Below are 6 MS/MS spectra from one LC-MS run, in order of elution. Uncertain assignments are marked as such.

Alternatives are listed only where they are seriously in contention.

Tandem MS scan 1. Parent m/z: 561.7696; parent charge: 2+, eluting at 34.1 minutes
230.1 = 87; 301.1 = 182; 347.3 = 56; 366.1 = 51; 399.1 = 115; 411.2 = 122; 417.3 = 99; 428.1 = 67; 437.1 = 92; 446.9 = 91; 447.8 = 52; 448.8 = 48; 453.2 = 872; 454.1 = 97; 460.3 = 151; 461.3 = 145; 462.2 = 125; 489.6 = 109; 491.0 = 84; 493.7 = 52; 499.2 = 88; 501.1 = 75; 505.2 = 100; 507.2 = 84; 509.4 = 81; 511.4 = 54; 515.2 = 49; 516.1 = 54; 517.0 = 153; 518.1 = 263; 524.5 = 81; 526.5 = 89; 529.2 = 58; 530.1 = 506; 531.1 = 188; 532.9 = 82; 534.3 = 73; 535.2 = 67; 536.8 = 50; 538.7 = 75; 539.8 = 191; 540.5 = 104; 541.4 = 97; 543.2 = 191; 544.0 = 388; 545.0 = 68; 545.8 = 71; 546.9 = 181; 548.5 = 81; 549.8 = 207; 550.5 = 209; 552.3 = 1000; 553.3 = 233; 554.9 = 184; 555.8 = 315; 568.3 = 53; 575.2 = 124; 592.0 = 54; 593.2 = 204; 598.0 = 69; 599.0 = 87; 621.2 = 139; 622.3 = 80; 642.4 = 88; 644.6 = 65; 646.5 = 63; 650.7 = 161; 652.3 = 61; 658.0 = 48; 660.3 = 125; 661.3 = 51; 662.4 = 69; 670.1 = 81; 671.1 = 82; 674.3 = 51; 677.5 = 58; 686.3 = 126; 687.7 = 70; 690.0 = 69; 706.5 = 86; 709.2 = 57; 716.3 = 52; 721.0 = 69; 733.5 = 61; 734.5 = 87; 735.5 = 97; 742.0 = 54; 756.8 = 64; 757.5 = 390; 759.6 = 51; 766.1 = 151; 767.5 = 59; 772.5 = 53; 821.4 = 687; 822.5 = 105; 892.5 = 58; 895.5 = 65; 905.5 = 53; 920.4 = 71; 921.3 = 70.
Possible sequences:
  SMFAGVPTM[Oxidation]R[Label:13C(6)15N(4)] (0.95)
Matched peaks: {"530.1": "y4", "686.3": "y6", "757.5": "y7", "366.1": "b3", "437.1": "b4", "593.2": "b6", "575.2": "b6-H2O", "920.4": "b9-H2O", "552.3": "precursor-H2O²⁺", "531.1": "y4+i"}

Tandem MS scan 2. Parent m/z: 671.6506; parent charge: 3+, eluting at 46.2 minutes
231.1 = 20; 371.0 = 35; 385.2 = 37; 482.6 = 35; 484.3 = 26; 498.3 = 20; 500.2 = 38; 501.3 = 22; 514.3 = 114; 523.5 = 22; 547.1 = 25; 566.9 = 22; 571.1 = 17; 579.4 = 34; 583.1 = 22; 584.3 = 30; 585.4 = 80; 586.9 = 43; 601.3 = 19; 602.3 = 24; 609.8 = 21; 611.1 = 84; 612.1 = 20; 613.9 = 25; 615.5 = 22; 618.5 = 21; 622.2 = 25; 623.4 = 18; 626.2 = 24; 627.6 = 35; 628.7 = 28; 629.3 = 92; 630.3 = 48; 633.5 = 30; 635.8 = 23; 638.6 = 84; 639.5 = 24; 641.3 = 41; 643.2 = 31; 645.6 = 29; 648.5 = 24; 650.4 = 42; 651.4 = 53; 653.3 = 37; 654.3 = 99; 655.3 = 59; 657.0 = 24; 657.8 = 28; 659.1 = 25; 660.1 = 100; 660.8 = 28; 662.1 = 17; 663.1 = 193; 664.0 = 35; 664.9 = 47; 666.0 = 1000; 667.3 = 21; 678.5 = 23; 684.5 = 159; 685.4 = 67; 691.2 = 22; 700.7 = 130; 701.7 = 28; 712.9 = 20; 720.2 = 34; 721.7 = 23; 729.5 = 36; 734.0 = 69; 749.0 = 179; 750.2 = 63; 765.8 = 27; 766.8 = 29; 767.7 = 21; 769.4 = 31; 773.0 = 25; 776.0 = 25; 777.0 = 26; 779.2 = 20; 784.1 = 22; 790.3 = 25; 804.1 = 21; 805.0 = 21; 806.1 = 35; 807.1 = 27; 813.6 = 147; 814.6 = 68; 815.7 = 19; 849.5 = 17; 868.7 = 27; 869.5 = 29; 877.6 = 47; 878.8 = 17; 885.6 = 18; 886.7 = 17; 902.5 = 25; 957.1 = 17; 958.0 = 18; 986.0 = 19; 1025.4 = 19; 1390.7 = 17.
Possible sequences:
  QMQEEFQEHEAQLLSR[Label:13C(6)15N(4)] (0.99)
Matched peaks: {"385.2": "y3", "611.1": "y10²⁺", "684.5": "y11²⁺", "749.0": "y12²⁺", "813.6": "y13²⁺", "877.6": "y14²⁺", "585.4": "b9-H2O²⁺ or y14³⁺", "629.3": "y15³⁺ or b5-NH3", "666.0": "precursor-H2O³⁺"}

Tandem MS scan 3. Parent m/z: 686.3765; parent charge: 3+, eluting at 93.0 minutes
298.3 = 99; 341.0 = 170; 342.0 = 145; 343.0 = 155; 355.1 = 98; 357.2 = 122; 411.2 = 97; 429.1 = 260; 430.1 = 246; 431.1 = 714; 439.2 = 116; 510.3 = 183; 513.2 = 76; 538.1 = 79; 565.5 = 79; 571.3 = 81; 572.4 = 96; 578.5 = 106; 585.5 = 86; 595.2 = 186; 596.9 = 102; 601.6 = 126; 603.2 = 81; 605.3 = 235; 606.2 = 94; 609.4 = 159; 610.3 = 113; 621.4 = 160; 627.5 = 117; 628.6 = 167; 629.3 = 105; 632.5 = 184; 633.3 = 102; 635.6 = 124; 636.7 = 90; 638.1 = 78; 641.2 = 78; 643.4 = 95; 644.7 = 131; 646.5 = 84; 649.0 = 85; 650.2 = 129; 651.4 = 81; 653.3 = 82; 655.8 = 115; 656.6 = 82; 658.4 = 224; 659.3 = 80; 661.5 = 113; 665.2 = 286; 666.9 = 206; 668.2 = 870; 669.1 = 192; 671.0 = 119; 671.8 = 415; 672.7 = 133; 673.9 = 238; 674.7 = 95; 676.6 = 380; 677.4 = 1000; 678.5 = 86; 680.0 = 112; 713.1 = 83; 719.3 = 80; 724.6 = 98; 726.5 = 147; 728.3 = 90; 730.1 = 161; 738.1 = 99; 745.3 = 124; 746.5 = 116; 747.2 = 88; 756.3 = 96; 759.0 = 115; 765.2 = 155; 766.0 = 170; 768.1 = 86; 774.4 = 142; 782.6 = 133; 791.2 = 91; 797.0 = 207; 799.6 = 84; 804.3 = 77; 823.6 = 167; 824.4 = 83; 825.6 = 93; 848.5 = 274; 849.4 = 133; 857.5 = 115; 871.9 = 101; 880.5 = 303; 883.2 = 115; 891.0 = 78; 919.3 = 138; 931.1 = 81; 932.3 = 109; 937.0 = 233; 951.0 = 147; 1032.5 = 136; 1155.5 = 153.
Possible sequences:
  FESEILEAISQNSVVIIR[Label:13C(6)15N(4)] (0.90)
Matched peaks: {"298.3": "y2", "411.2": "y3", "510.3": "y4", "609.4": "y5", "513.2": "y9²⁺", "605.3": "y11²⁺", "726.5": "y13²⁺", "891.0": "y16²⁺", "719.3": "b6", "848.5": "b7", "919.3": "b8", "1032.5": "b9", "880.5": "b16²⁺", "937.0": "b17²⁺", "849.4": "b7+i"}

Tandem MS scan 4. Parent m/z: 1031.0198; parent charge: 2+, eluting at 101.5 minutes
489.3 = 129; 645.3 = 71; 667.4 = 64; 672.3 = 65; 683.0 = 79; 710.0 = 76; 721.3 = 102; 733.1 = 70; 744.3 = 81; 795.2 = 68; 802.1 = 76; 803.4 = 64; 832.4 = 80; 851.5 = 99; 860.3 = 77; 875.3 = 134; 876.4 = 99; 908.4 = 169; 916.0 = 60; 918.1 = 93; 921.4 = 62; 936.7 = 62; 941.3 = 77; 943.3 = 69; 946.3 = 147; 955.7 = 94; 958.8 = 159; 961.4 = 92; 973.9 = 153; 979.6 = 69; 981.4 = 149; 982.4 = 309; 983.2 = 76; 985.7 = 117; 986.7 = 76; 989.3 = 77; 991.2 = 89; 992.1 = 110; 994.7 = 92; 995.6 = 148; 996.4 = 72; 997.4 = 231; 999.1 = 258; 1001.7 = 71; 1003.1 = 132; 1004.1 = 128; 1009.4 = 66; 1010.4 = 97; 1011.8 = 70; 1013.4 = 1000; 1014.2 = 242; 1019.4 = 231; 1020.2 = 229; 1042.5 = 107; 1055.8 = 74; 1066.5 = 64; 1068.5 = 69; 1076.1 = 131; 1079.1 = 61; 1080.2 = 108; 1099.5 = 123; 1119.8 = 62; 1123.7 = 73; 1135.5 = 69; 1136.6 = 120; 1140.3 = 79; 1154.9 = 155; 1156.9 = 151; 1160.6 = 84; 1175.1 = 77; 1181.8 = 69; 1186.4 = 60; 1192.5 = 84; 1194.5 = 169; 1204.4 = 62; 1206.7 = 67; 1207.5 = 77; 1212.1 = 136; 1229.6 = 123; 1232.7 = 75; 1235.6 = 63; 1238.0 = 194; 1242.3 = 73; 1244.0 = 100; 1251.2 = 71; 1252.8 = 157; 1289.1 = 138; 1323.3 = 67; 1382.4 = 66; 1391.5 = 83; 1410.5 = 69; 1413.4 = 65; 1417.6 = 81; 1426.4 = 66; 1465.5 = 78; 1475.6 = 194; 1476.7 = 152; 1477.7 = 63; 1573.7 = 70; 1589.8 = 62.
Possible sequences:
  DMIILPEMVGSMVGVYNGK[Label:13C(6)15N(2)] (0.90)
Matched peaks: {"489.3": "y4", "645.3": "y6", "744.3": "y7", "875.3": "y8", "1019.4": "y10", "1475.6": "y14", "851.5": "y16²⁺", "943.3": "b8", "1042.5": "b9", "1099.5": "b10", "1186.4": "b11", "1476.7": "y14+i"}

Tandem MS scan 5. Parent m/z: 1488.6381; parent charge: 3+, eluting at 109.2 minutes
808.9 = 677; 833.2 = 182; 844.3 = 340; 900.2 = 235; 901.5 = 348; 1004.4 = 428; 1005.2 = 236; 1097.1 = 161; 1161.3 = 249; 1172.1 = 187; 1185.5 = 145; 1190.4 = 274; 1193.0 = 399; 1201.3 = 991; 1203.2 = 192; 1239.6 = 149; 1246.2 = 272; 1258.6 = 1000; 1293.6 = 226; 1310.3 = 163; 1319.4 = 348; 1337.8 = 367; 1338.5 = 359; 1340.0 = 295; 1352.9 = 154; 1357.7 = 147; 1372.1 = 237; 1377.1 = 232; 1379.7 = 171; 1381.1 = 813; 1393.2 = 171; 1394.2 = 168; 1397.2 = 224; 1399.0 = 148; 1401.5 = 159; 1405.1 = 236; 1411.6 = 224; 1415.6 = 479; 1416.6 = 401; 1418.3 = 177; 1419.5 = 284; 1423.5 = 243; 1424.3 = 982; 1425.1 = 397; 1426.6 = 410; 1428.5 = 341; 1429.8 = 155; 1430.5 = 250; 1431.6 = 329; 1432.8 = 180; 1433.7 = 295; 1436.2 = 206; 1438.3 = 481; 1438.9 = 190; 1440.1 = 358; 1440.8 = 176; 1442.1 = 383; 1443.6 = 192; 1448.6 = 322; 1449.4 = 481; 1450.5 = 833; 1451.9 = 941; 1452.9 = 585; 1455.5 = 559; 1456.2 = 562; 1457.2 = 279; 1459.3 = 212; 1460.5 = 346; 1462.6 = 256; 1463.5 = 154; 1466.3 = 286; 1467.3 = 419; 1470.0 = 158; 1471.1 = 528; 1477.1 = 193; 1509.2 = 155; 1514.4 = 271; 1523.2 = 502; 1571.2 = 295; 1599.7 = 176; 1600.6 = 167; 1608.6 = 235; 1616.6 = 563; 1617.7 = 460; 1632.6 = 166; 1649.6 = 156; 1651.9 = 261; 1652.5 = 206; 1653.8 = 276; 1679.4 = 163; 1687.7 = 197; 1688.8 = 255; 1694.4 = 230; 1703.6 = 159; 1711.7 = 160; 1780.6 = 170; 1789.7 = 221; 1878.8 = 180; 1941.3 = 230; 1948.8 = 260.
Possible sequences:
  NQPYIDDEWSGLNGLSSADPNSDWNAPAEEWGNWVDEER via the M+1 peak (0.60)
  NQPYIDDEWSGLN[Deamidated]GLSSADPNSDWNAPAEEWGNWVDEER (0.15)
  N[Deamidated]QPYIDDEWSGLNGLSSADPNSDWNAPAEEWGNWVDEER (0.05)
  something else (0.20)
Matched peaks for the leading candidate: {"833.2": "y6", "1004.4": "y8", "1190.4": "y9", "1319.4": "y10", "1448.6": "y11", "1616.6": "y13", "808.9": "y13²⁺", "1687.7": "y14", "901.5": "y15²⁺", "1201.3": "y20²⁺", "1258.6": "y21²⁺", "1337.8": "y23²⁺", "1381.1": "y24²⁺", "1466.3": "y26²⁺", "1523.2": "y27²⁺", "1608.6": "y29²⁺", "1651.9": "y30²⁺", "1789.7": "b16", "1424.3": "b26²⁺", "1005.2": "y8+i", "1617.7": "y13+i", "1688.8": "y14+i"}

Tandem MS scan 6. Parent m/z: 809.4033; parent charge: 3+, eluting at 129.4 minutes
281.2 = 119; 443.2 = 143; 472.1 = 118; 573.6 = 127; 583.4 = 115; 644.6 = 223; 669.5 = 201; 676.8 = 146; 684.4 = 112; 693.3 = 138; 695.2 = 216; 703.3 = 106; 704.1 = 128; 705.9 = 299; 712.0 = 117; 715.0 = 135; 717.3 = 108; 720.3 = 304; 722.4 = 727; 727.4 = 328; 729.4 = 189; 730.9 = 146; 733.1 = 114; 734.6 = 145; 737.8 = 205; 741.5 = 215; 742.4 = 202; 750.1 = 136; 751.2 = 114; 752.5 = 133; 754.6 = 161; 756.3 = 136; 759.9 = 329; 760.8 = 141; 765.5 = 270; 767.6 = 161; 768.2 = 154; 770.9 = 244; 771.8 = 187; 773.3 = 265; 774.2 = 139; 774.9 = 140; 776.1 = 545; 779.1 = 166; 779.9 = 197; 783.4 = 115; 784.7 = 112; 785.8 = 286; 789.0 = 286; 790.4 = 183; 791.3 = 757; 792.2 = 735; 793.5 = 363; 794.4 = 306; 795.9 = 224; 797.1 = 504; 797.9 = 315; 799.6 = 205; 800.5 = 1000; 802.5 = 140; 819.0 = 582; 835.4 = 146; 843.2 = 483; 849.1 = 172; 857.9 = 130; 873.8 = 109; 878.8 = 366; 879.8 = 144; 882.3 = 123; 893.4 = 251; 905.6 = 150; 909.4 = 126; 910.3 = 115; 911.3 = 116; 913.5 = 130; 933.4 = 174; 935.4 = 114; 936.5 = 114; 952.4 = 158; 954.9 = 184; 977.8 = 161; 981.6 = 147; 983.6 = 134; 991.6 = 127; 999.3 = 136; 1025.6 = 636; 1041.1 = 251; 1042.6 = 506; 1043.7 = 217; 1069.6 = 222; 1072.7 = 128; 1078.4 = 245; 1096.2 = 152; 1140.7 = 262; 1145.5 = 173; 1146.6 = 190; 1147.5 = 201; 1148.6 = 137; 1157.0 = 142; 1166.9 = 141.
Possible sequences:
  [Carbamyl]-DLAEEGVLEEAEFYNITSLIK (0.35)
  something else (0.65)
Matched peaks: {"779.1": "y13²⁺", "835.4": "y14²⁺", "913.5": "y16²⁺", "1042.6": "y18²⁺", "472.1": "b4", "1140.7": "b20²⁺"}

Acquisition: Sample origin: Homo sapiens. Sample conditions: strain: HEK293; material: cells; genotype: stable BZW2 expression; extract: anti-FLAG immunoprecipitation. The proteins were cleaved with trypsin. The mass spectrometer used was Orbitrap Fusion, with CID as the fragmentation method. Fragment m/z values are accurate only to about 0.5.